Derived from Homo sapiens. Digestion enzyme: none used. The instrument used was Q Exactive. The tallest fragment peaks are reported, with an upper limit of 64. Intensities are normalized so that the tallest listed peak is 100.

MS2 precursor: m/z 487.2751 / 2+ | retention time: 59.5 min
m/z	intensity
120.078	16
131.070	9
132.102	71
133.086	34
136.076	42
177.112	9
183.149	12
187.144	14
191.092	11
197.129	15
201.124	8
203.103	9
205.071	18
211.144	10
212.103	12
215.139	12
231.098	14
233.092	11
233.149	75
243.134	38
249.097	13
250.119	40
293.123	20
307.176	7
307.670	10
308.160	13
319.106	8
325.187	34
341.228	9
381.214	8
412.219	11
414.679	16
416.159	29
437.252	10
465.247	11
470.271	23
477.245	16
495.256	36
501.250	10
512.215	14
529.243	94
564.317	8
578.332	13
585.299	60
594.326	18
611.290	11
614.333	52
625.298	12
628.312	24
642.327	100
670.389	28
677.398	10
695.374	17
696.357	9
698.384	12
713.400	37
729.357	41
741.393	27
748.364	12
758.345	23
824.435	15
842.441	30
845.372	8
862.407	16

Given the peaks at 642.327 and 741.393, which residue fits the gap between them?
A difference of 99.066 is observed; it matches valine (V), residue mass 99.068.

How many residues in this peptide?
Peptide length = 9 residues.

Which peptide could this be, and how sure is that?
{"LPNGM[Oxidation]IVTL": "99%"}

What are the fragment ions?
132.102 = y1, 233.149 = y2, 211.144 = b2, 325.187 = b3, 529.243 = b5, 642.327 = b6, 741.393 = b7, 842.441 = b8, 215.139 = y2-H2O, 307.176 = b3-H2O, 308.160 = b3-NH3, 465.247 = b5-CH4SO, 512.215 = b5-NH3, 578.332 = b6-CH4SO, 625.298 = b6-NH3, 677.398 = b7-CH4SO, 824.435 = b8-H2O, 183.149 = a2, 501.250 = a5, 614.333 = a6, 713.400 = a7, 319.106 = int NGM[Oxidation], 416.159 = int PNGM[Oxidation], 628.312 = int PNGM[Oxidation]IV

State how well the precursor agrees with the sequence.
With a calculated m/z of 487.2730, the error comes to +4.4 ppm.